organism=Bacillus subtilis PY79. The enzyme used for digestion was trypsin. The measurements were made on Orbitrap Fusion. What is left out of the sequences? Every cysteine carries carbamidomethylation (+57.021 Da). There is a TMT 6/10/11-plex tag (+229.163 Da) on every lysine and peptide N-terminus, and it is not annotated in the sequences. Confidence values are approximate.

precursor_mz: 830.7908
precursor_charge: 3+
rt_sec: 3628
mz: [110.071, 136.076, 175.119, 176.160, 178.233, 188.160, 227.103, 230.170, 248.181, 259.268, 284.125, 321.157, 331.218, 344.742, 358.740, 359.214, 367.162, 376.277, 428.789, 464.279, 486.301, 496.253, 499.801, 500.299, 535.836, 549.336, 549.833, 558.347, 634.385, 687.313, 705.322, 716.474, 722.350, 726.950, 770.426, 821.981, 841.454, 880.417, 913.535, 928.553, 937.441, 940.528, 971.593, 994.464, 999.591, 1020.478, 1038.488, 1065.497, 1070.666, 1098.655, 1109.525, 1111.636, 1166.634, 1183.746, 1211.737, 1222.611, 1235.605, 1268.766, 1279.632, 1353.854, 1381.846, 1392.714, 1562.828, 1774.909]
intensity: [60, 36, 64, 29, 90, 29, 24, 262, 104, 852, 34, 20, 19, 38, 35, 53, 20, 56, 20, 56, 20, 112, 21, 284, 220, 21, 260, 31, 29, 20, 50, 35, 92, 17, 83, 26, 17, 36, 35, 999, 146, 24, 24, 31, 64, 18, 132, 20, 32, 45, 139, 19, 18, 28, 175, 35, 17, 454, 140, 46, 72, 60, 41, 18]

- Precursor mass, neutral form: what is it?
  The m/z less the proton mass (1.00728), all multiplied by 3, is 2489.351 Da.

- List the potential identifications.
  EKPDAVLGLATGGTPEGTYR (99%)

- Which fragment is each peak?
  136.076: imm. Y
175.119: y1
227.103: internal-PE
230.170: whole tag
284.125: internal-PDA
321.157: y2-NH3
331.218: a1
358.740: b2 2+
359.214: b1
496.253: y4
500.299: b5 2+
549.833: b6 2+
705.322: y6-NH3
716.474: b2
722.350: y6
726.950: b10 2+
880.417: y8
928.553: b4
937.441: y9
971.593: a5
999.591: b5
1020.478: y10-H2O
1038.488: y10
1070.666: a6
1098.655: b6
1109.525: y11
1183.746: a7
1211.737: b7
1222.611: y12
1268.766: b8
1279.632: y13
1353.854: a9
1381.846: b9
1392.714: y14
1562.828: y16
1774.909: y18

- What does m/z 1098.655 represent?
  Ion b6 is the peak at m/z 1098.655: the first 6 residues (EKPDAV), charge 1+.

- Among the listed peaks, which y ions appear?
  y1, y4, y6, y8, y9, y10, y11, y12, y13, y14, y16 and y18.

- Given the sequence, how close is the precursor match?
  The deviation from the calculated m/z of 830.7917 is -1.0 ppm.